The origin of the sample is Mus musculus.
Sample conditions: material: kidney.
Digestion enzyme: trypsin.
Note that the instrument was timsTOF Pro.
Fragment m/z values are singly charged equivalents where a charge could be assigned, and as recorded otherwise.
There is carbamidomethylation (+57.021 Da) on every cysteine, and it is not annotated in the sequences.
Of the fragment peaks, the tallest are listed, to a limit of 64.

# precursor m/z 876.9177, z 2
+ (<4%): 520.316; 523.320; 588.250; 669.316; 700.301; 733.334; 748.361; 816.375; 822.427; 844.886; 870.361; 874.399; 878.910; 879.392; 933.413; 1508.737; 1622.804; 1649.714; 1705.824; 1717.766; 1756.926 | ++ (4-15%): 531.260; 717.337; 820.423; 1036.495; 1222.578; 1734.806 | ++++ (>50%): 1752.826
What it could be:
#1 M[Oxidation]NAK[Butyryl]WDTGENPIYK 0.40
Precursor neutral mass: 1751.821 Da
Peaks accounted for: 520.316 y4+ | 531.260 b4+ | 700.301 b5-NH3+ | 717.337 b5+ | 820.423 y7+ | 933.413 b7+ | 1036.495 y9+ | 1222.578 y10+ | 1752.826 precursor+